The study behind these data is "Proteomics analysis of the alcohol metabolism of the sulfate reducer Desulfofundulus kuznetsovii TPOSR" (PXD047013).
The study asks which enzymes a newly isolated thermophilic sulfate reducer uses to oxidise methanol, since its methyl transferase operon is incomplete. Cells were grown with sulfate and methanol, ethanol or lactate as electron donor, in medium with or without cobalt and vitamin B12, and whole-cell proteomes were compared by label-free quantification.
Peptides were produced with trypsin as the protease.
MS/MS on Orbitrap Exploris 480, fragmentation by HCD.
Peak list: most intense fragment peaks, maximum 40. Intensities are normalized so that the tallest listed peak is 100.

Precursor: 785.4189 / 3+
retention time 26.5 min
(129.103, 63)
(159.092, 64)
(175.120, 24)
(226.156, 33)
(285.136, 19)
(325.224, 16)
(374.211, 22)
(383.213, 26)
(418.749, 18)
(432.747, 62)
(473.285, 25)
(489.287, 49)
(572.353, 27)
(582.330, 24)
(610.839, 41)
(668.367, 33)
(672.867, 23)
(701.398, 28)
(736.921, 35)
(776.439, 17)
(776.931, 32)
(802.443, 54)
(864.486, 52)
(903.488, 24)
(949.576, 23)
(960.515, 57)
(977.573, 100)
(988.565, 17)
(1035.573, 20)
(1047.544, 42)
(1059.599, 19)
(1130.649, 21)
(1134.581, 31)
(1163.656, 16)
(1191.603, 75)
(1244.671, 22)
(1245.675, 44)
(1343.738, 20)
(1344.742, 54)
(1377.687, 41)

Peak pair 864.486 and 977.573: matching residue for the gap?
Here the gap is 113.087, a match for leucine or isoleucine (L/I) with its residue mass of 113.084.

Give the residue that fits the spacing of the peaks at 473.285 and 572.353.
The gap is 99.068, which matches valine (V), residue mass 99.068.

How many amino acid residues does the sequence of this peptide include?
It contains 21 residues.

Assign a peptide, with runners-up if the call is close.
FHNRIPVIWGSSGTTEVVAQR (prob. 99%)

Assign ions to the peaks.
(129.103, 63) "?"
(159.092, 64) "Imm-W"
(175.120, 24) "y1"
(226.156, 33) "?"
(285.136, 19) "b2"
(325.224, 16) "?"
(374.211, 22) "y3"
(383.213, 26) "b6²⁺"
(418.749, 18) "?"
(432.747, 62) "b7²⁺"
(473.285, 25) "y4"
(489.287, 49) "b8²⁺"
(572.353, 27) "y5"
(582.330, 24) "b9²⁺"
(610.839, 41) "b10²⁺"
(668.367, 33) "b5"
(672.867, 23) "?"
(701.398, 28) "y6"
(736.921, 35) "?"
(776.439, 17) "?"
(776.931, 32) "?"
(802.443, 54) "y7"
(864.486, 52) "b7"
(903.488, 24) "y8"
(949.576, 23) "a8"
(960.515, 57) "y9"
(977.573, 100) "b8"
(988.565, 17) "?"
(1035.573, 20) "y19²⁺"
(1047.544, 42) "y10"
(1059.599, 19) "?"
(1130.649, 21) "?"
(1134.581, 31) "y11"
(1163.656, 16) "b9"
(1191.603, 75) "y12"
(1244.671, 22) "?"
(1245.675, 44) "?"
(1343.738, 20) "?"
(1344.742, 54) "?"
(1377.687, 41) "y13"

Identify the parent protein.
Bifunctional phosphoglucose/phosphomannose isomerase (SAMN02745219_00584, A0A1M6C3N7, Desulfofundulus thermosubterraneus), residues 210 to 230.